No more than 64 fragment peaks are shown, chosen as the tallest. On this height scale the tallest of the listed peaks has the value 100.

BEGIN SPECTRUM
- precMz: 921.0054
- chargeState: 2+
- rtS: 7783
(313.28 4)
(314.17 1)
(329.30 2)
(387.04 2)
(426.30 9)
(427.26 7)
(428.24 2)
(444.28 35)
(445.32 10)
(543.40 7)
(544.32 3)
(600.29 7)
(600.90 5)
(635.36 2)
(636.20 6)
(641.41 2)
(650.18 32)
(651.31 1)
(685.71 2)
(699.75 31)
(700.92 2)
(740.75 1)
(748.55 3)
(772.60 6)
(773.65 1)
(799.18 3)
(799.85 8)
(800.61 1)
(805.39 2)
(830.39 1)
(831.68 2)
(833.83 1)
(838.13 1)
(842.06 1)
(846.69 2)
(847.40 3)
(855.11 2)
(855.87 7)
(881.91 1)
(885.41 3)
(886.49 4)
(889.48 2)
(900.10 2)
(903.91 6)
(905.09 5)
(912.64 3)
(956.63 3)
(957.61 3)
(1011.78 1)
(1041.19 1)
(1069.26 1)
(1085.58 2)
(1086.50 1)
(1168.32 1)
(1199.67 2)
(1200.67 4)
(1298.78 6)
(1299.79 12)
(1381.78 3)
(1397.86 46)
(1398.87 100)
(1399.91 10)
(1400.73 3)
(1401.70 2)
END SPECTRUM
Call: [TMT6plex]-EYLHLAENVVPNTL, probability 99%
Theoretical neutral mass: 1839.9934 Da; Precursor error: +1.6 ppm; Backbone bonds with an ion: 5 of 13; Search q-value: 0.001; Source protein: 40S ribosomal protein S10 (PAPYR_6032, A0ABQ8UG20); Protein positions: 149-162; Taxon: Paratrimastix pyriformis; Precursor neutral mass: 1839.996 Da; Order not shown by the fragments: E1-H4, L5-E7, P11-L14
What each peak is: 426.30 [y4-H2O+], 444.28 [y4+], 445.32 [y4+ isotope], 543.40 [y5+], 544.32 [y5+ isotope], 650.18 [b9++], 699.75 [b10++], 772.60 [b4+], 773.65 [b4+ isotope], 1085.58 [b7+], 1086.50 [b7+ isotope], 1199.67 [b8+], 1298.78 [b9+], 1397.86 [b10+]

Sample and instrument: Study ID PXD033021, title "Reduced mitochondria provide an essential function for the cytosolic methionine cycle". Organism: Paratrimastix pyriformis. Conditions of this sample: material: cells; tmt channels: differential centrifugation subcellular fractions (LOPIT). The proteins had been digested by trypsin. MS instrument: Orbitrap Fusion | fragmentation: CID. Low-resolution MS/MS; allow 0.5 m/z on fragment masses.